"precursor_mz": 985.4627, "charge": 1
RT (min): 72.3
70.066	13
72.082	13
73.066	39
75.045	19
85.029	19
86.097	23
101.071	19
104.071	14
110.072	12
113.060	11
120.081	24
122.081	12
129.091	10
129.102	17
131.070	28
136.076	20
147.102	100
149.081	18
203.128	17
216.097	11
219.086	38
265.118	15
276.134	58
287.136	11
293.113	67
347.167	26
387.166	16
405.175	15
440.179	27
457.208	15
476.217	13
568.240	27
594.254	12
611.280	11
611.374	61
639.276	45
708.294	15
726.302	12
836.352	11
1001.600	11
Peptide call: YEFQASQL
Reliability: almost certain
Runners-up: nothing close
Mods: none | Error: +0.2 ppm | Matched intensity: 40% | Cleavages seen: 5 of 7 | Protein match: Leucine-rich repeat and WD repeat-containing protein 1 (LRWD1, Q9UFC0) | Taxon: Homo sapiens | Measured neutral mass: 984.455 Da | Order not fixed by the main ion series: Y1-E2, Q7-L8
What each peak is:
86.097	immonium L/I
101.071	immonium Q
120.081	immonium F
136.076	immonium Y
265.118	a2
287.136	QAS internal
293.113	b2
387.166	EFQ-H2O internal
405.175	EFQ internal
440.179	b3
476.217	EFQA internal
568.240	b4
611.280	a5
639.276	b5
708.294	b6-H2O
726.302	b6
836.352	b7-H2O

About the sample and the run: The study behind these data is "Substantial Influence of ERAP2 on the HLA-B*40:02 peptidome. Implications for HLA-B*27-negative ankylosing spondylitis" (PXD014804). Sample from Homo sapiens. Conditions of this sample: strain: HMy2.C1R transfected with HLA-B*40:02; material: B lymphoblastoid cells; extract: HLA class I-bound peptides (W6/32 immunoaffinity, acid elution). The spectra come from peptides that were not subjected to protease digestion. Precursors were fragmented using HCD; instrument: Q Exactive.